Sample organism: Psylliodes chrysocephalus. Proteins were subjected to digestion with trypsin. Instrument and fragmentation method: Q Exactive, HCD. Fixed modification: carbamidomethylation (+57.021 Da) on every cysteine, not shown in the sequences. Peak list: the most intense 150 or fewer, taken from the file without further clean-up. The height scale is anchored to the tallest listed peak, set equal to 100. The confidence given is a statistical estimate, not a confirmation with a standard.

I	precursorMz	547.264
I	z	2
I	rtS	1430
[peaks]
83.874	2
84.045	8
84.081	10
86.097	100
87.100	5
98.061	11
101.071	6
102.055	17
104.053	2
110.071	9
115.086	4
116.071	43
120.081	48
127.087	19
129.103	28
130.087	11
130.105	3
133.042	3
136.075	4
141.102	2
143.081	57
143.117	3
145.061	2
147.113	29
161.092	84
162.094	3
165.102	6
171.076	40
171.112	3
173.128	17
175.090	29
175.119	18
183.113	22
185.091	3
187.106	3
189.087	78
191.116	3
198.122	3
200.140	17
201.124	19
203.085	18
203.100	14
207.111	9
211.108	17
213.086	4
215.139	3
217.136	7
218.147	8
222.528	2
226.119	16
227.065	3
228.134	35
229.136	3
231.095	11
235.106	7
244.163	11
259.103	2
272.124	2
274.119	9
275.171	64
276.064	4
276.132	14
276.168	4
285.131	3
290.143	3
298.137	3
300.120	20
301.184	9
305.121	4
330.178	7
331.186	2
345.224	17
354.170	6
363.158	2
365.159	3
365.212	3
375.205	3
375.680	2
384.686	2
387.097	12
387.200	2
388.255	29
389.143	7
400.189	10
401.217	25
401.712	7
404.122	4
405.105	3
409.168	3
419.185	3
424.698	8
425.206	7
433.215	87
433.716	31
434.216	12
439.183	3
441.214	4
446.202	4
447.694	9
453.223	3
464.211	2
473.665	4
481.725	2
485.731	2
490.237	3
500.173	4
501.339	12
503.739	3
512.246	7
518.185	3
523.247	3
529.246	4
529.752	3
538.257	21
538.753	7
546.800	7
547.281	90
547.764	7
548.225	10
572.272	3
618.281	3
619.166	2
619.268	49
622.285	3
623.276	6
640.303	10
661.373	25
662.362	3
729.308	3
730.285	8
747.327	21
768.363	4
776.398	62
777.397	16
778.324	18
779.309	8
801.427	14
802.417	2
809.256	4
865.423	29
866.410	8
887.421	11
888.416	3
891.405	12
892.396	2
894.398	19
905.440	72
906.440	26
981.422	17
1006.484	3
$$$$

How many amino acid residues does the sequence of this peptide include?
10 residues.

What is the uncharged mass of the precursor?
The calculation (m/z − 1.00728) × 2 returns 1092.513 Da.

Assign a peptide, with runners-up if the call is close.
1. STEDCLLGAK (confident)

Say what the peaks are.
y(1) (147.113), y(2) (218.147), y(3) (275.171), y(4) (388.255), y(5) (501.339), y(6) (661.373), y(6) 2+ (331.186), y(7) (776.398), y(8) (905.440), y(8) 2+ (453.223), y(9) (1006.484), b(2) (189.087), y(1)-H2O (129.103), y(1)-NH3 (130.087), y(2)-H2O (200.140), y(2)-NH3 (201.124), y(8)-H2O (887.421), b(2)-H2O (171.076), b(3)-H2O (300.120), a(2) (161.092), precursor-H2O 2+ (538.257), EDC-H2O internal (387.097), EDC internal (405.105), E-H2O immonium (84.045), K-NH3 immonium (84.081), L/I immonium (86.097), E immonium (102.055), C(cam) immonium (133.042), L/I immonium iso1 (87.100), y(1)-H2O iso1 (130.105), a(2) iso1 (162.094), y(7) iso1 (777.397), y(8) iso1 (906.440)

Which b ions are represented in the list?
b2.